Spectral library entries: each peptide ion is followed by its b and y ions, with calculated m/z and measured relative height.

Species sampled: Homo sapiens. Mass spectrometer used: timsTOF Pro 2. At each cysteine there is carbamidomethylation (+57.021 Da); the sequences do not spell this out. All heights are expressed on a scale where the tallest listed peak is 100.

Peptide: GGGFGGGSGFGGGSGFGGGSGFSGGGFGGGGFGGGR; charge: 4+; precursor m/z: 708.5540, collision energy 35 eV
picco 346.183: 100 <y4>
picco 376.162: 79 <b5>
picco 433.183: 89 <b6>
picco 490.204: 38 <b7>
picco 493.252: 64 <y5>
picco 550.273: 46 <y6>
picco 563.755: 52 <y14²⁺>
picco 577.237: 31 <b8>
picco 607.295: 17 <y7>
picco 634.258: 65 <b9>
picco 637.289: 22 <y15²⁺>
picco 664.316: 72 <y8>
picco 721.338: 80 <y9>
picco 781.326: 49 <b10>
picco 794.848: 22 <y20²⁺>
picco 838.348: 46 <b11>
picco 868.382: 76 <y21²⁺>
picco 868.406: 34 <y10>
picco 895.369: 33 <b12>
picco 896.893: 38 <y22²⁺>
picco 925.427: 52 <y11>
picco 982.449: 88 <y12>
picco 1039.423: 37 <b14>
picco 1039.470: 28 <y13>
picco 1096.444: 41 <b15>
picco 1126.502: 56 <y14>
picco 1228.524: 49 <y31²⁺>
picco 1243.513: 18 <b16>
picco 1300.534: 20 <b17>
picco 1330.592: 28 <y16>

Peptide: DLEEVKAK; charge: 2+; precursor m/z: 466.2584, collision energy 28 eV
picco 218.150: 14 <y2>
picco 229.118: 8 <b2>
picco 346.245: 27 <y3>
picco 358.161: 13 <b3>
picco 445.313: 13 <y4>
picco 487.203: 9 <b4>
picco 574.356: 54 <y5>
picco 586.272: 10 <b5>
picco 703.398: 100 <y6>
picco 714.367: 9 <b6>
picco 785.404: 9 <b7>

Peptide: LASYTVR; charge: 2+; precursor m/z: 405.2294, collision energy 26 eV
picco 375.235: 44 <y3>
picco 435.224: 18 <b4>
picco 538.298: 34 <y4>
picco 625.330: 100 <y5>
picco 635.340: 35 <b6>
picco 696.367: 31 <y6>

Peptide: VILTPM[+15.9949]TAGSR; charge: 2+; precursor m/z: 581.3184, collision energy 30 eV
picco 213.160: 22 <b2>
picco 319.172: 18 <y3>
picco 326.244: 14 <b3>
picco 390.210: 17 <y4>
picco 427.292: 37 <b4>
picco 491.257: 44 <y5>
picco 638.293: 20 <y6>
picco 671.380: 24 <b6>
picco 735.345: 74 <y7>
picco 836.393: 41 <y8>
picco 949.477: 100 <y9>
picco 1062.561: 14 <y10>

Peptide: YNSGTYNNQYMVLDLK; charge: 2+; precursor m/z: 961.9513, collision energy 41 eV
picco 278.114: 94 <b2>
picco 375.224: 61 <y3>
picco 422.167: 85 <b4>
picco 488.308: 76 <y4>
picco 523.215: 66 <b5>
picco 587.376: 71 <y5>
picco 686.278: 100 <b6>
picco 718.417: 80 <y6>
picco 800.321: 76 <b7>
picco 881.480: 11 <y7>
picco 1009.539: 35 <y8>
picco 1042.422: 27 <b9>
picco 1123.582: 73 <y9>
picco 1205.486: 43 <b10>
picco 1237.625: 29 <y10>

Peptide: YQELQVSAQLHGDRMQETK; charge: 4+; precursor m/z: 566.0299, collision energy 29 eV
picco 292.129: 70 <b2>
picco 421.172: 55 <b3>
picco 454.219: 53 <y7²⁺>
picco 534.256: 30 <b4>
picco 551.259: 85 <y9²⁺>
picco 607.801: 57 <y10²⁺>
picco 662.314: 77 <b5>
picco 671.830: 52 <y11²⁺>
picco 707.349: 82 <y12²⁺>
picco 750.865: 100 <y13²⁺>
picco 792.403: 45 <y6>
picco 800.399: 71 <y14²⁺>
picco 813.405: 39 <b14²⁺>
picco 864.428: 55 <y15²⁺>
picco 919.452: 44 <b8>
picco 920.970: 47 <y16²⁺>
picco 964.452: 36 <y8>
picco 1101.511: 52 <y9>

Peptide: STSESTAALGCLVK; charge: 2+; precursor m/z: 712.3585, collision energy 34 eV
picco 276.119: 40 <b3>
picco 359.265: 53 <y3>
picco 405.162: 32 <b4>
picco 492.194: 58 <b5>
picco 519.296: 35 <y4>
picco 576.317: 26 <y5>
picco 664.278: 21 <b7>
picco 689.401: 32 <y6>
picco 735.316: 37 <b8>
picco 760.439: 100 <y7>
picco 831.476: 76 <y8>
picco 848.400: 36 <b9>
picco 932.523: 60 <y9>
picco 1019.555: 62 <y10>
picco 1178.536: 33 <b12>
picco 1235.630: 32 <y12>
picco 1277.604: 33 <b13>

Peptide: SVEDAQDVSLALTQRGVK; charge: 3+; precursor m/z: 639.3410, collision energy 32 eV
picco 316.150: 5 <b3>
picco 344.709: 21 <y6²⁺>
picco 431.177: 18 <b4>
picco 459.304: 13 <y4>
picco 502.214: 16 <b5>
picco 536.827: 45 <y10²⁺>
picco 586.362: 28 <y11²⁺>
picco 587.362: 11 <y5>
picco 630.273: 12 <b6>
picco 643.875: 36 <y12²⁺>
picco 688.410: 41 <y6>
picco 707.904: 35 <y13²⁺>
picco 743.423: 21 <y14²⁺>
picco 745.300: 15 <b7>
picco 800.936: 100 <y15²⁺>
picco 801.494: 30 <y7>
picco 865.458: 69 <y16²⁺>
picco 872.531: 52 <y8>
picco 931.400: 6 <b9>
picco 985.615: 19 <y9>
picco 1072.647: 43 <y10>
picco 1171.716: 15 <y11>
picco 1286.743: 19 <y12>
picco 1414.801: 2 <y13>
picco 1600.865: 15 <y15>

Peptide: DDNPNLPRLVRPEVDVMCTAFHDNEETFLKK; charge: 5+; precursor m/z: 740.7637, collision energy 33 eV
picco 535.360: 75 <y4>
picco 630.815: 93 <y10²⁺>
picco 636.408: 57 <y5>
picco 704.349: 88 <y11²⁺>
picco 739.867: 41 <y12²⁺>
picco 758.897: 92 <b13²⁺>
picco 765.451: 17 <y6>
picco 790.391: 40 <y13²⁺>
picco 808.431: 79 <b14²⁺>
picco 865.945: 71 <b15²⁺>
picco 870.406: 100 <y14²⁺>
picco 915.479: 36 <b16²⁺>
picco 935.927: 61 <y15²⁺>
picco 980.999: 56 <b17²⁺>
picco 1123.563: 13 <y9>
picco 1260.622: 28 <y10>

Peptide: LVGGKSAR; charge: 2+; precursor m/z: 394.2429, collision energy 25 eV
picco 333.188: 37 <y3>
picco 461.283: 100 <y4>
picco 518.305: 20 <y5>
picco 575.326: 66 <y6>
picco 674.394: 44 <y7>

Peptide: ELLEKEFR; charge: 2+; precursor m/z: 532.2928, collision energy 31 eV
picco 243.134: 18 <b2>
picco 322.187: 26 <y2>
picco 356.218: 29 <b3>
picco 451.230: 43 <y3>
picco 485.261: 10 <b4>
picco 579.325: 64 <y4>
picco 613.356: 12 <b5>
picco 708.367: 100 <y5>
picco 742.398: 16 <b6>
picco 821.452: 96 <y6>
picco 934.536: 29 <y7>

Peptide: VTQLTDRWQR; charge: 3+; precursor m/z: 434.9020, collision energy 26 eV
picco 323.183: 42 <y4²⁺>
picco 431.220: 60 <y6²⁺>
picco 487.762: 29 <y7²⁺>
picco 489.257: 27 <y3>
picco 551.791: 73 <y8²⁺>
picco 602.315: 100 <y9²⁺>
picco 645.358: 12 <y4>
picco 861.433: 19 <y6>